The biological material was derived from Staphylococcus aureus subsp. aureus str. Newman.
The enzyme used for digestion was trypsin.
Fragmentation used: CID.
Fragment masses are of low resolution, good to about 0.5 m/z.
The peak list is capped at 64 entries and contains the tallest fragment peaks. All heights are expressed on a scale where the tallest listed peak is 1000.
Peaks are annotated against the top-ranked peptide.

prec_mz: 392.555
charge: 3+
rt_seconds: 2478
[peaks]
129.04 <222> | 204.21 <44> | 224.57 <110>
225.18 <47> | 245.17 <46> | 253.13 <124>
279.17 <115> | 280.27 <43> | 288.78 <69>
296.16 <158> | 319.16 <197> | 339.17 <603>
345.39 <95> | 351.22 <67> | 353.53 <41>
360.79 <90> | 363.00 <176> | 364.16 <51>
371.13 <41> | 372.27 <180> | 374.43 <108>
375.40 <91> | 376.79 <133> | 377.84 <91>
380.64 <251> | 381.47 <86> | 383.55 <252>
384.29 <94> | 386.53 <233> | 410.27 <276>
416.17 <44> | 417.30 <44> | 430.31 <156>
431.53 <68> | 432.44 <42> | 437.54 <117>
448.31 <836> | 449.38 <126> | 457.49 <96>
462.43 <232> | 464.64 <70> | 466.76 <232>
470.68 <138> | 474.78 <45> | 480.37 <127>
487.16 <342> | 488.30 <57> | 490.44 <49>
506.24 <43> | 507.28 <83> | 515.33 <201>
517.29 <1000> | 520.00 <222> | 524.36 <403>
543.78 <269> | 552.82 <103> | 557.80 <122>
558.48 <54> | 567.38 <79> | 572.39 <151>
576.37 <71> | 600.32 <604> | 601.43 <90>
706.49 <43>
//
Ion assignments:
  296.16 y5^2
  706.49 y6 +D
  410.27 y7^2 +I
  466.76 y8^2 +I
  517.29 y9^2 +T
  552.82 y10^2 +A
  339.17 b4-H2O
  567.38 b6-H2O
Candidate peptides: {"AATIIDAEHVK[Label:13C(6)15N(2)]": 0.99}
Modified residues: a heavy SILAC label on K11
Molecular formula: C45[13C]6H86N12[15N]2O17
Calculated monoisotopic mass: 1174.6437 Da
Matched intensity: 24%
Backbone bonds with an ion: 6 of 10
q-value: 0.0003
From protein: Methionine--tRNA ligase (metG, P67578)
Precursor neutral mass: 1174.643 Da
Order not fixed by the main ion series: A7-K11